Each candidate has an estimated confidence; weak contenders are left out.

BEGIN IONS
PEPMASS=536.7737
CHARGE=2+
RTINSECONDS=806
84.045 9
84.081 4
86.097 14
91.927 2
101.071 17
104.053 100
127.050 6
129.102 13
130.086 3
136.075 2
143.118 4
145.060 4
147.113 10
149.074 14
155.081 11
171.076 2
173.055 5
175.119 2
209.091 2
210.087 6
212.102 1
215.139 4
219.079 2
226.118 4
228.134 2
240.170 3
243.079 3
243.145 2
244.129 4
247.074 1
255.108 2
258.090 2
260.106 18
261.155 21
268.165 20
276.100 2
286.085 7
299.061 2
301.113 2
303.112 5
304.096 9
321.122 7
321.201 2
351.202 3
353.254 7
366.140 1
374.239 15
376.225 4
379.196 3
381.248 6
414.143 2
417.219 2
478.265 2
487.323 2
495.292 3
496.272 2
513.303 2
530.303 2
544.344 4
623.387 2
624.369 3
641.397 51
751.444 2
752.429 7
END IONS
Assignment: GDMQPGIINK
Reliability: 0.99
Close rivals: nothing close
Formula: C45H77N13O15S
Theoretical neutral mass: 1071.5383 Da
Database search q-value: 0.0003
Protein match: 5,10-methenyltetrahydromethanopterin hydrogenase (hmd, Q50758)
Neutral mass: 1071.533 Da
Order taken from the database: G1-D2
Assignments:
  84.05 immonium Q-NH3
  84.08 immonium K-NH3
  86.10 immonium L/I
  101.07 immonium Q
  104.05 immonium M
  129.10 y1-H2O
  130.09 y1-NH3
  145.06 a2
  147.11 y1
  155.08 int. PG
  173.06 b2
  219.08 int. DM-CO
  226.12 int. QP
  228.13 int. IN
  243.15 y2-H2O
  244.13 y2-NH3
  247.07 int. DM
  260.11 int. MQ
  261.16 y2
  268.17 int. PGI
  276.10 a3
  286.09 b3-H2O
  304.10 b3
  321.20 y6^2
  374.24 y3
  381.25 int. PGII
  414.14 b4-H2O
  487.32 y4
  495.29 int. PGIIN
  544.34 y5
  624.37 y6-NH3
  641.40 y6
  752.43 y7-NH3

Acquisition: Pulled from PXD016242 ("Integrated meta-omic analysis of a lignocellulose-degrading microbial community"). Digestion enzyme: trypsin. Instrument: Q Exactive (fragmentation by HCD).